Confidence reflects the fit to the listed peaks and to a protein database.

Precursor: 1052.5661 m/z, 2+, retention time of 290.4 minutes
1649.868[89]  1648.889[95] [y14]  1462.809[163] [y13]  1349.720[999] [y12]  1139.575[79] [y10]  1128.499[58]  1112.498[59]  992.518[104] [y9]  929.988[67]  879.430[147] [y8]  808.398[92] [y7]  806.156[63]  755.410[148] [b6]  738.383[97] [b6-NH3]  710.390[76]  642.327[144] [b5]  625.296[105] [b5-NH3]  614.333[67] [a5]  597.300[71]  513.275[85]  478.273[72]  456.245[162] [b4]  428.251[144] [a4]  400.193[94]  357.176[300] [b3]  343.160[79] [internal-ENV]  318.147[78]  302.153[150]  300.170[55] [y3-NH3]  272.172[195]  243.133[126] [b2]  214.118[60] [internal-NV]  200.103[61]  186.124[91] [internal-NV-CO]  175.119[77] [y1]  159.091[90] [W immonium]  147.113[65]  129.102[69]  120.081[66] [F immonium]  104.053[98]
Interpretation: LENVWLPLFLASEQFAAR
Estimated confidence: 99%
Modifications: none
Chemical formula: C100H150N24O26
Monoisotopic mass: 2103.1153 Da
Share of listed intensity explained: 71%
Protein: Regulator of G-protein signaling 22 (RGS22, Q8NE09)
Location: 962-979
Observed mass: 2103.118 Da
Order taken from the database: L1-E2, P7-L8, S12-A17

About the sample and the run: Source species: Homo sapiens. Conditions of this sample: material: ejaculated spermatozoa. For digestion, trypsin was used. Fragmentation = HCD.